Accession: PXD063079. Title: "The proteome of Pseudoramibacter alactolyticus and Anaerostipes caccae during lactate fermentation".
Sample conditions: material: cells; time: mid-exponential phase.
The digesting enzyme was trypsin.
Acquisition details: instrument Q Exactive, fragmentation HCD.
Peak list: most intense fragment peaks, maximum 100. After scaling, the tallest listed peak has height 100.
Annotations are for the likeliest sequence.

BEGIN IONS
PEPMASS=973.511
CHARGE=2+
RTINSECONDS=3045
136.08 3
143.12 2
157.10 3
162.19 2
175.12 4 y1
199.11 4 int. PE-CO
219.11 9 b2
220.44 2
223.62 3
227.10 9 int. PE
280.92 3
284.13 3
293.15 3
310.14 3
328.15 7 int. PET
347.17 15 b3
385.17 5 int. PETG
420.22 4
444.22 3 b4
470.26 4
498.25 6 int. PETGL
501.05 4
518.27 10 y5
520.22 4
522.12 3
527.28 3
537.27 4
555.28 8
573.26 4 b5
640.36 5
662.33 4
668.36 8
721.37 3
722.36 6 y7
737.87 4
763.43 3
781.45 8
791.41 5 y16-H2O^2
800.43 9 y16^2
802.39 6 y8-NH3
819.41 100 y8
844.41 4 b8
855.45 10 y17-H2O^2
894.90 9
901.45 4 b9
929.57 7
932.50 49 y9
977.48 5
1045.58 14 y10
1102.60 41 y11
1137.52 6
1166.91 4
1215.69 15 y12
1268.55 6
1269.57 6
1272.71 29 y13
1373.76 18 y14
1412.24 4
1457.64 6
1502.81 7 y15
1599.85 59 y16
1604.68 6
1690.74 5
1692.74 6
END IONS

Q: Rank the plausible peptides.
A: FAQPETGLGILPGFGGTQR 99%

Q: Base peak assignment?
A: Identity of m/z 819.41: y8 - the last 8 residues (PGFGGTQR), charge 1+.